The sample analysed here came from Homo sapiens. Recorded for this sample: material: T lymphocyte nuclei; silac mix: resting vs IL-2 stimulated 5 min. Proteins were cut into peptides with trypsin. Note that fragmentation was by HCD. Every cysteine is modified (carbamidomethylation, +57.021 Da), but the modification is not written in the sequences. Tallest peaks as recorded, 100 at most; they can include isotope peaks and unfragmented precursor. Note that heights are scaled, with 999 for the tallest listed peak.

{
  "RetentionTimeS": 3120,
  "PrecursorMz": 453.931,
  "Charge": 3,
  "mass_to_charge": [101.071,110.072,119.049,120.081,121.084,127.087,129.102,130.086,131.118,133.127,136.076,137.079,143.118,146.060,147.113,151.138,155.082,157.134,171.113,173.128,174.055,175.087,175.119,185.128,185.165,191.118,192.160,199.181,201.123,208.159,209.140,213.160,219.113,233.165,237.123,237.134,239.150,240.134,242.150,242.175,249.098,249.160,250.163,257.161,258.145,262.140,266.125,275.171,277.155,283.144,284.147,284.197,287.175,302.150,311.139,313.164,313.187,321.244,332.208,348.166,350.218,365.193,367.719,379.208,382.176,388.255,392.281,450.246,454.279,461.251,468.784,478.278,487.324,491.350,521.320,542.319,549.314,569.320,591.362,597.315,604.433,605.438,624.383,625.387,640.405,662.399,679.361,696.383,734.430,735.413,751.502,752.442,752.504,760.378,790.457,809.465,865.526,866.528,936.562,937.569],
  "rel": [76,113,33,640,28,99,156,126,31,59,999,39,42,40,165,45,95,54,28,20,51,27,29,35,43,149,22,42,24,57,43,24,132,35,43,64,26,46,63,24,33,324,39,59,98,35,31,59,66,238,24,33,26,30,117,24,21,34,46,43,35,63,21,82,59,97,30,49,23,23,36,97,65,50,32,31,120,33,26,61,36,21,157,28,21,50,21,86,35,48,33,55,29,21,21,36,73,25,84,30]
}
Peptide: IYFALQHVIQK
Confidence in the match: confident
Chemical formula: C66H102N16O15
Calculated mass: 1358.7711 Da
Bonds covered: 9 of 10
Order not fixed by the main ion series: I1-Y2
Assignments: 147.113 y1, 275.171 y2, 388.255 y3, 487.324 y4, 624.383 y5, 752.442 y6, 865.526 y7, 936.562 y8, 468.784 y8(2+), 542.319 y9(2+), 277.155 b2, 129.102 y1-H2O, 130.086 y1-NH3, 257.161 y2-H2O, 258.145 y2-NH3, 735.413 y6-NH3, 249.160 a2, 157.134 internal-AL-CO, 185.128 internal-AL, 185.165 internal-VI-CO, 191.118 internal-FA-CO, 209.140 internal-HV-CO, 213.160 internal-VI, 219.113 internal-FA, 237.134 internal-HV, 242.150 internal-LQ, 266.125 internal-QH, 283.144 internal-YF-CO, 311.139 internal-YF, 313.187 internal-ALQ, 350.218 internal-HVI, 365.193 internal-QHV, 379.208 internal-LQH, 382.176 internal-YFA, 450.246 internal-ALQH, 478.278 internal-LQHV, 101.071 imm. Q, 110.072 imm. H, 120.081 imm. F, 136.076 imm. Y, 121.084 imm. F+i, 137.079 imm. Y+i, 250.163 a2+i, 284.147 internal-YF-CO+i, 625.387 y5+i, 866.528 y7+i, 937.569 y8+i